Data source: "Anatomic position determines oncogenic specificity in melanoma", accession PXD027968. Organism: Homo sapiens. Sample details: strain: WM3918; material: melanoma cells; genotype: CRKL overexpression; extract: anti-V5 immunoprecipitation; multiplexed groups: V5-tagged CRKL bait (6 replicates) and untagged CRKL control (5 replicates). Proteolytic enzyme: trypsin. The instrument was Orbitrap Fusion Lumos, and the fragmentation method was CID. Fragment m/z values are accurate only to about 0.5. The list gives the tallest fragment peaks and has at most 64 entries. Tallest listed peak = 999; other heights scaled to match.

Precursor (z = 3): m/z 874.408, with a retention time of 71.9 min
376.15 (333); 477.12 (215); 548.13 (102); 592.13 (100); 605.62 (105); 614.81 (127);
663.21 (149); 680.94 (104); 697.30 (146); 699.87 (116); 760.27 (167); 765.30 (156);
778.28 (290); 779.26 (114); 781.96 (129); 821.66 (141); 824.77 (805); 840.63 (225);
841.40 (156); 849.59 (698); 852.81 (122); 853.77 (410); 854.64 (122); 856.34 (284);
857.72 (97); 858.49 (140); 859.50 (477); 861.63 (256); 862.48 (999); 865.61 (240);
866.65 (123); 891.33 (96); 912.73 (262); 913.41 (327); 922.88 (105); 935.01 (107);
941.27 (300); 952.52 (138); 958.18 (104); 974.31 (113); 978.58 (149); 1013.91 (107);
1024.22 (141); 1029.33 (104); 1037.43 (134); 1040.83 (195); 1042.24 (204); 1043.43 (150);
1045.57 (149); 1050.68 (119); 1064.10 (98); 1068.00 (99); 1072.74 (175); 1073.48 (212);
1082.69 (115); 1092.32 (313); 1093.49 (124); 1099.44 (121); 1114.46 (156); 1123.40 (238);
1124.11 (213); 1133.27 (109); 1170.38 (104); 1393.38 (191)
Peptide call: [TMT6plex]-QYANDN[Deamidated]GVDGEWTYDDATK[TMT6plex] [likely, 80%] or another sequence or form [long shot, 20%]
Neutral mass: 2620.202 Da
Marked peaks:
376.15  y1
477.12  y2
548.13  y3
663.21  y4
778.28  y5
941.27  y6
614.81  y8^2
765.30  y11^2
958.18  y15^2
1050.68  y17^2
592.13  b3
1092.32  b8
1393.38  b11
697.30  b11^2
840.63  b13^2
1037.43  b16^2
1072.74  b17^2
760.27  y5-H2O
913.41  b14-H2O^2
1114.46  b18-H2O^2
1123.40  b18^2 or y18-H2O^2
779.26  y5 iso1
1093.49  b8 iso1